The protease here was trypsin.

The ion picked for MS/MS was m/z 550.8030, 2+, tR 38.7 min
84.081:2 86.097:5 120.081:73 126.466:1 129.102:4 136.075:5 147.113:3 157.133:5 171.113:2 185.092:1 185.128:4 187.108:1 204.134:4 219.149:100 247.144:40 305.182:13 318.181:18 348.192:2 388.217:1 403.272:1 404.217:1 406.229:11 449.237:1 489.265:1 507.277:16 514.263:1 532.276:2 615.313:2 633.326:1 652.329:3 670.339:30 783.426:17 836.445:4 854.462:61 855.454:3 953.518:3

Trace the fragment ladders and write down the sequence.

The neutral mass of the precursor (m/z 550.8030, 2+) is 1099.591 Da.

With water plus a proton (19.018) as the starting point, the y ladder from the C-terminus reads:
y1 147.113: +128.095 = K
y2 204.134: +57.021 = G
y3 305.182: +101.048 = T
y4 406.229: +101.047 = T
y5 507.277: +101.048 = T
y6 670.339: +163.062 = Y
y7 783.426: +113.087 = L/I
y8 854.462: +71.036 = A
Going from the last y ion to the whole peptide (MH+): 246.14 = tentatively F + V, order unknown

b ions in order from the N-terminus, measured from a proton (1.007):
b2 247.144: +246.137 = tentatively F + V, order unknown
b3 318.181: +71.037 = A

Putting the steps together: [246.137]ALYTTTGK. This is not a full sequence. Mass does not tell L from I, so L stands for either.

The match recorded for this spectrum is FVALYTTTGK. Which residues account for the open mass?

246.137 = FV (calculated 246.137)
The whole peptide comes to 1099.591 Da, against 1099.591 measured.

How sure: 99%
Fragment assignments: 147.11 is y(1), 204.13 is y(2), 305.18 is y(3), 406.23 is y(4), 507.28 is y(5), 670.34 is y(6), 783.43 is y(7), 854.46 is y(8), 247.14 is b(2), 318.18 is b(3), 129.10 is y(1)-18, 187.11 is y(2)-17, 388.22 is y(4)-18, 489.27 is y(5)-18, 652.33 is y(6)-18, 836.45 is y(8)-18, 219.15 is a(2), 157.13 is internal-AL-28, 171.11 is internal-VA, 185.13 is internal-AL, 348.19 is internal-ALY, 449.24 is internal-ALYT, 84.08 is K-17 immonium, 86.10 is L/I immonium, 120.08 is F immonium, 136.08 is Y immonium